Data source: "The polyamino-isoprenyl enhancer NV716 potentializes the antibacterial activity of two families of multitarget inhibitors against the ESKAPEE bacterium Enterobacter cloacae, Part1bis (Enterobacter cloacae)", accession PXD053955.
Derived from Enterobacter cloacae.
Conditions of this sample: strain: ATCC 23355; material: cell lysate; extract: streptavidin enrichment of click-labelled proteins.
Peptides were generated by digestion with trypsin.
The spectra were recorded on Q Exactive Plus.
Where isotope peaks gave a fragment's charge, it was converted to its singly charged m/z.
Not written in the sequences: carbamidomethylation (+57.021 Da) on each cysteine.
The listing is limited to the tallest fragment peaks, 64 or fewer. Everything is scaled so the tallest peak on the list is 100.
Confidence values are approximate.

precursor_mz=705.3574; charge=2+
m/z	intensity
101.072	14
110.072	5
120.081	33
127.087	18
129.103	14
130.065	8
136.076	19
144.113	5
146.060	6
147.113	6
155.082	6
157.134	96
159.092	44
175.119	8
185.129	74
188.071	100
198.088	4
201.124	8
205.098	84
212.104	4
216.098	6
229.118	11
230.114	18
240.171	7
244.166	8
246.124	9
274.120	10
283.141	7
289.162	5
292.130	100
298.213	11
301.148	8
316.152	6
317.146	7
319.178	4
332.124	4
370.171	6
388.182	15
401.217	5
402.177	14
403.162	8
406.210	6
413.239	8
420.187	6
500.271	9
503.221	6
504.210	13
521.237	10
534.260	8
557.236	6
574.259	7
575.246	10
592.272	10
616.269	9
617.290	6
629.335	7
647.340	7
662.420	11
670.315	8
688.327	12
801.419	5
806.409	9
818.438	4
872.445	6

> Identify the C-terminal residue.
Tryptophan [W].

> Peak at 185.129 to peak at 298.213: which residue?
The gap comes to 113.084. The residue that fits is leucine or isoleucine (L/I), residue mass 113.084.

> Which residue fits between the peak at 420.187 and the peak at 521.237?
The interval measures 101.050 and matches threonine (T), residue mass 101.048.

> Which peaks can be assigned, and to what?
205.098 -> y1 +W, 292.130 -> y2 +S, 420.187 -> y3 +Q, 521.237 -> y4 +T, 592.272 -> y5 +A, 185.129 -> b2 +AI, 298.213 -> b3 +L, 413.239 -> b4 +D, 500.271 -> b5 +S, 647.340 -> b6 +F, 818.438 -> b7 +K[Carbamyl], 274.120 -> y2-H2O, 402.177 -> y3-H2O, 403.162 -> y3-NH3, 503.221 -> y4-H2O, 504.210 -> y4-NH3, 574.259 -> y5-H2O, 575.246 -> y5-NH3, 629.335 -> b6-H2O, 801.419 -> b7-NH3, 872.445 -> b8-NH3, 157.134 -> a2, 198.088 -> internal-QS-H2O, 201.124 -> internal-LD-CO, 212.104 -> internal-TQ-H2O, 216.098 -> internal-QS, 229.118 -> internal-LD, 230.114 -> internal-TQ, 283.141 -> internal-ATQ-H2O, 301.148 -> internal-ATQ, 316.152 -> internal-LDS, 317.146 -> internal-TQS, 319.178 -> internal-FK[Carbamyl], 388.182 -> internal-ATQS, 406.210 -> internal-SFK[Carbamyl], 101.072 -> imm Q, 120.081 -> imm F, 159.092 -> imm W

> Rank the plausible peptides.
AILDSFK[Carbamyl]ATQSW
ID confidence: fairly high

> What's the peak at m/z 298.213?
For m/z 298.213, the assignment is b3: the first 3 residues (AIL), charge 1+.

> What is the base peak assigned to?
m/z 292.130, ion y2, the last 2 residues (SW), charge 1+.

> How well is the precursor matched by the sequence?
From the calculated m/z, 705.3566, an error of +1.1 ppm follows.

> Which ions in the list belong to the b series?
b2, b3, b4, b5, b6 and b7.